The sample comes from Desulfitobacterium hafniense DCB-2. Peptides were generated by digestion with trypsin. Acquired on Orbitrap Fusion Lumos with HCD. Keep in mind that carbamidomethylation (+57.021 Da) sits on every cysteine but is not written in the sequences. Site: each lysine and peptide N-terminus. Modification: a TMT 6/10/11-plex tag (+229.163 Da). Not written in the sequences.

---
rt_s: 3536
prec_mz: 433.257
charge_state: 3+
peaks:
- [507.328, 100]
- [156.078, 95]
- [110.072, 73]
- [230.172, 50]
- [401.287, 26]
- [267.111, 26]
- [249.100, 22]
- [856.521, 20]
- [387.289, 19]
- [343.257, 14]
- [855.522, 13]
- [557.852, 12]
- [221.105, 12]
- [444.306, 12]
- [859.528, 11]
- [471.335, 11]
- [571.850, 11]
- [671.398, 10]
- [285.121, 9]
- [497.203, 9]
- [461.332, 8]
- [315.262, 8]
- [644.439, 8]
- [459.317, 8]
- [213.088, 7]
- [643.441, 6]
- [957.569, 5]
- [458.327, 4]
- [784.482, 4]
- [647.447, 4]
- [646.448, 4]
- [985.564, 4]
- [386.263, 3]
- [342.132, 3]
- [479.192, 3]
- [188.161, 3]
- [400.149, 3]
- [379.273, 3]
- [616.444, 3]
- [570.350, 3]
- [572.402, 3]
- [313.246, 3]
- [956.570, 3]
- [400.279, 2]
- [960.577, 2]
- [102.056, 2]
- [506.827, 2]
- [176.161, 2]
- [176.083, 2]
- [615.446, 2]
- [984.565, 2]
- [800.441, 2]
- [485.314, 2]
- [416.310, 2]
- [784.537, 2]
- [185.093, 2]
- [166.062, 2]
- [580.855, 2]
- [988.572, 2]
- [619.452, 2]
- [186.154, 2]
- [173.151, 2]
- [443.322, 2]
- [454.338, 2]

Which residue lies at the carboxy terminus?
H, that is, histidine.

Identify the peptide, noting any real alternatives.
LTKPDEH
P(correct): 99%

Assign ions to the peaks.
156.078: y1; 285.121: y2; 400.149: y3; 497.203: y4; 343.257: b1; 444.306: b2; 401.287: b3 2+; 507.328: b5 2+; 571.850: b6 2+; 267.111: y2-H2O; 479.192: y4-H2O; 784.537: b3-NH3; 315.262: a1; 416.310: a2; 185.093: internal PD-CO; 213.088: internal PD; 342.132: internal PDE; 459.317: internal TK; 570.350: internal KPD; 671.398: internal TKPD; 102.056: Imm-E; 110.072: Imm-H; 230.172: tag ion

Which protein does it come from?
DNA gyrase subunit A (gyrA, B8FXX1), residues 656 to 662.